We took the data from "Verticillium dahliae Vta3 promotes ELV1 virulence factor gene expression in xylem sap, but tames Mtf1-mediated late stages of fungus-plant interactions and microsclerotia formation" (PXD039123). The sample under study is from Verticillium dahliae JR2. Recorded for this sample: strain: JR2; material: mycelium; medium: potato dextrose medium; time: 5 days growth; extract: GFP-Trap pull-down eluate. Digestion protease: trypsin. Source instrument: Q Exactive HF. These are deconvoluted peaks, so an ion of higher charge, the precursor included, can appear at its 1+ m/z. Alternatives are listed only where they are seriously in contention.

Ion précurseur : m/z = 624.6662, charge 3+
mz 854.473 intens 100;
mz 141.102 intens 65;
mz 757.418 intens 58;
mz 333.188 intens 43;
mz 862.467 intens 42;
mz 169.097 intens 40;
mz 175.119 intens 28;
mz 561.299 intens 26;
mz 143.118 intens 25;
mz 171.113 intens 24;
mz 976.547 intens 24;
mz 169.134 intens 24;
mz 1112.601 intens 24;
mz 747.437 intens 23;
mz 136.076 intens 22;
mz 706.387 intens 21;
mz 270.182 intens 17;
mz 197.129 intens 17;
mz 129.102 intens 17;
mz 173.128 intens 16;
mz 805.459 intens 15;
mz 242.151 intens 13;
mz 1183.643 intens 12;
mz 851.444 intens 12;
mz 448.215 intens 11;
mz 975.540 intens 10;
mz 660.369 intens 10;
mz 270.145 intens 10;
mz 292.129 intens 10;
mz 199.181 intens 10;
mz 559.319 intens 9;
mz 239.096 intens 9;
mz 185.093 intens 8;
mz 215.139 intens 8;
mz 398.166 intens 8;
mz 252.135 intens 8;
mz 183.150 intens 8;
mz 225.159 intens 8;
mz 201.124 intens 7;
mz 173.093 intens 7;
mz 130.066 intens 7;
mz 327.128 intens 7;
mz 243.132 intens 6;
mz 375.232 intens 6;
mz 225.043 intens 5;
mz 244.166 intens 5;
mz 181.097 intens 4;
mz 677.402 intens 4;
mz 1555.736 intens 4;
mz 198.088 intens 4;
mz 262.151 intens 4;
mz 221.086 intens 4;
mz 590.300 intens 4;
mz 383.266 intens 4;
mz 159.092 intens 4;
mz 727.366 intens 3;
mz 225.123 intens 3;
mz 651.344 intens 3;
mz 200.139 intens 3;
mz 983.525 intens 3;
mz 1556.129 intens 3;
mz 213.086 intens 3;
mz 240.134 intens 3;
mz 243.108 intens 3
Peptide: VAVLYQNTEPPVIDGTR - 0.99
PTMs: none | Precursor mass error: -1.1 ppm | Precursor neutral mass: 1870.977 Da
What each peak is: 136.076 (immonium Y), 143.118 (a2), 169.134 (PV-CO internal), 171.113 (b2), 175.119 (y1), 197.129 (PV internal), 243.108 (QN internal), 270.182 (b3), 292.129 (YQ internal), 333.188 (y3), 383.266 (b4), 448.215 (y4), 561.299 (y5), 660.369 (y6), 757.418 (y7), 851.444 (y15^2), 854.473 (y8), 983.525 (y9)